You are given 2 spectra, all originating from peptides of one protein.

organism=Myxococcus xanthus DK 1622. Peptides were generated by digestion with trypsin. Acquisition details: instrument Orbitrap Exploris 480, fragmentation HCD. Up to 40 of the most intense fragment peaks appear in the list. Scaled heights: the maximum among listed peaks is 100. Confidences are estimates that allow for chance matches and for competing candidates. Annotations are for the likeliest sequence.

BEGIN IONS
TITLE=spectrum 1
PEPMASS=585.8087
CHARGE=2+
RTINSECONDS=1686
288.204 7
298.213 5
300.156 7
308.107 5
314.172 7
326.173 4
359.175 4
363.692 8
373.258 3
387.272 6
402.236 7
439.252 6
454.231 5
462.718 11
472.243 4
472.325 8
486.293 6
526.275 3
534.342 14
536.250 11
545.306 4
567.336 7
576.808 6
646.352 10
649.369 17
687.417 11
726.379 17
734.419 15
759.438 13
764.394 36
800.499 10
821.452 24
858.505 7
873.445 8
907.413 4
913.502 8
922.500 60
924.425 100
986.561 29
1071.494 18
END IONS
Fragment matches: 373.258 y_3 +VVR, 472.325 y_4 +V, 734.419 y_6 +FD, 821.452 y_7 +S, 922.500 y_8 +T, 576.808 precursor-H2O++, 298.213 int. VVV, 314.172 int. DVV
Call: TFTSFDVVVR [near certain, 99%]
Further peaks fit a co-eluting peptide: VFC[+57.0215]DDFVLR, 2+, precursor 585.78. Ions: 288.204 y_2, 387.272 y_3, 534.342 y_4, 649.369 y_5, 764.394 y_6, 924.425 y_7, 1071.494 y_8

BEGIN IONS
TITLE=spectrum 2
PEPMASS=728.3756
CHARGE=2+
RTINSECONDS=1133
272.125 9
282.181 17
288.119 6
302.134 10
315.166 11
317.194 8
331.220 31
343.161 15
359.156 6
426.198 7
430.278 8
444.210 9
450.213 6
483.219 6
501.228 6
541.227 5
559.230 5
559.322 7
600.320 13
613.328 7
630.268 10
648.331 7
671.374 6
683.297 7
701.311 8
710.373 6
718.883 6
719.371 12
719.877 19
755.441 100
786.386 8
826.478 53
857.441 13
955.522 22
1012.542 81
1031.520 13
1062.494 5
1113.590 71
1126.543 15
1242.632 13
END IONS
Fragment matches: 317.194 y_3 +AAR, 430.278 y_4 +L, 559.322 y_5 +E, 755.441 y_7 +PV, 826.478 y_8 +A, 955.522 y_9 +E, 1012.542 y_10 +G, 1113.590 y_11 +T, 1242.632 y_12 +E, 343.161 b_4, 444.210 b_5 +T, 501.228 b_6 +G, 630.268 b_7 +E, 701.311 b_8 +A, 648.331 y_13-H2O++, 426.198 b_5-H2O, 483.219 b_6-H2O, 683.297 b_8-H2O, 315.166 a_4, 719.371 precursor-H2O++, 272.125 int. AAE, 288.119 int. ETG, 302.134 int. AET, 359.156 int. AETG, 719.877 precursor-H2O++ M+1
Call: AAAETGEAPVELAAR [near certain, 99%]

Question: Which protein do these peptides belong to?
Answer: Cysteine--tRNA ligase (cysS, Q1D924).

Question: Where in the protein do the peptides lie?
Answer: TFTSFDVVVR (62-71), AAAETGEAPVELAAR (96-110).

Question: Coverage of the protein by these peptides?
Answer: Covered residues: 25/504 (5%).